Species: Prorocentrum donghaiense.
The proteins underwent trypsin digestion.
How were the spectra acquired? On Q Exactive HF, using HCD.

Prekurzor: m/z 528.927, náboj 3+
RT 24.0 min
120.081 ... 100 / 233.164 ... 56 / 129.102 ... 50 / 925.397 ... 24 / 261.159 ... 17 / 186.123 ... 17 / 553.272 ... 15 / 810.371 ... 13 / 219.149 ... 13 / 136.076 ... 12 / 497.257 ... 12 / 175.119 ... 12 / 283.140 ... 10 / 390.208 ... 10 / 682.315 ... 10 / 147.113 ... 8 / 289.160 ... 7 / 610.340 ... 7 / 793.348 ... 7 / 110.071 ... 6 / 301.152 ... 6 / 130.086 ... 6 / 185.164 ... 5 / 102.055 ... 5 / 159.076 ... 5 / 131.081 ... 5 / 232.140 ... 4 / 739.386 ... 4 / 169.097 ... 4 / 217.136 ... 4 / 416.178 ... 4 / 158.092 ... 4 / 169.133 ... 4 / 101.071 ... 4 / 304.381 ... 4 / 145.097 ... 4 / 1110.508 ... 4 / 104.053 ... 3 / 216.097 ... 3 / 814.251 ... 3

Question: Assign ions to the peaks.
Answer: 101.071: immonium Q, 102.055: immonium E, 120.081: immonium F, 131.081: internal TG-CO, 136.076: immonium Y, 158.092: y1-NH3+, 159.076: internal TG, 175.119: y1+, 186.123: internal GK, 216.097: internal TGG, 232.140: y2+, 233.164: a2+, 261.159: b2+, 289.160: y3+, 301.152: internal DGK, 390.208: y4+, 416.178: internal DGKD, 553.272: y5+, 682.315: y6+, 793.348: y7-NH3+, 810.371: y7+, 925.397: y8+, 1110.508: y10+

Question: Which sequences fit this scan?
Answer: {"LFVDGKDQEYTGGR": "99%"}

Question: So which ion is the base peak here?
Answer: The ion immonium F accounts for m/z 120.081: the immonium ion of phenylalanine.